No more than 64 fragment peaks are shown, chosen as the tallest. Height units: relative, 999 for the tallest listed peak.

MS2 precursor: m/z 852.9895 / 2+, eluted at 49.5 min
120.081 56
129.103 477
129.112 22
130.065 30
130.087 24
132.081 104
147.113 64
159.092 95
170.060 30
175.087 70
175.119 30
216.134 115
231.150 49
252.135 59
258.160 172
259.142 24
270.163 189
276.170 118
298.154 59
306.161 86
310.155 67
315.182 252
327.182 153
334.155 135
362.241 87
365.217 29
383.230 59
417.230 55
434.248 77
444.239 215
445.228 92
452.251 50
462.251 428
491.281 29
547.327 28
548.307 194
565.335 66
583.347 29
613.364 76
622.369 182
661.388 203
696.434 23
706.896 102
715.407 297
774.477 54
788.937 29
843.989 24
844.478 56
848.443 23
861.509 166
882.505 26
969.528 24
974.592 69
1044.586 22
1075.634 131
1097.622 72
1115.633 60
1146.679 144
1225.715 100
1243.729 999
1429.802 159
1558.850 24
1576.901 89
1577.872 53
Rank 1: KFWPATLSILGESKK [very strong, 99%]
PTMs: none
Molecular formula: C81H129N19O21
Precursor mass error: +2.0 ppm
Cleavages seen: 13 of 14
Precursor neutral mass: 1703.964 Da
Ions assigned:
120.081 56 immonium F
129.103 477 y1-H2O
129.112 22 ?
130.065 30 ?
130.087 24 y1-NH3
132.081 104 ?
147.113 64 y1
159.092 95 immonium W
170.060 30 ?
175.087 70 ?
175.119 30 ?
216.134 115 internal SK
231.150 49 ?
252.135 59 ?
258.160 172 b2-H2O
259.142 24 b2-NH3
270.163 189 ?
276.170 118 b2
298.154 59 ?
306.161 86 internal FW-CO
310.155 67 ?
315.182 252 ?
327.182 153 ?
334.155 135 internal FW
362.241 87 y3
365.217 29 ?
383.230 59 internal PATL
417.230 55 ?
434.248 77 a3
444.239 215 b3-H2O
445.228 92 b3-NH3
452.251 50 ?
462.251 428 b3
491.281 29 y4
547.327 28 ?
548.307 194 y5
565.335 66 y11-NH3++
583.347 29 internal PATLSI
613.364 76 y12-H2O++
622.369 182 y12++
661.388 203 y6
696.434 23 ?
706.896 102 y13-NH3++
715.407 297 y13++
774.477 54 y7
788.937 29 y14++
843.989 24 p-H2O++
844.478 56 b7
848.443 23 ?
861.509 166 y8
882.505 26 ?
969.528 24 ?
974.592 69 y9
1044.586 22 b9
1075.634 131 y10
1097.622 72 ?
1115.633 60 ?
1146.679 144 y11
1225.715 100 y12-H2O
1243.729 999 y12
1429.802 159 y13
1558.850 24 b14
1576.901 89 y14
1577.872 53 ?

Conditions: The sample is from Homo sapiens. Digestion enzyme: trypsin. Dissociation method: HCD.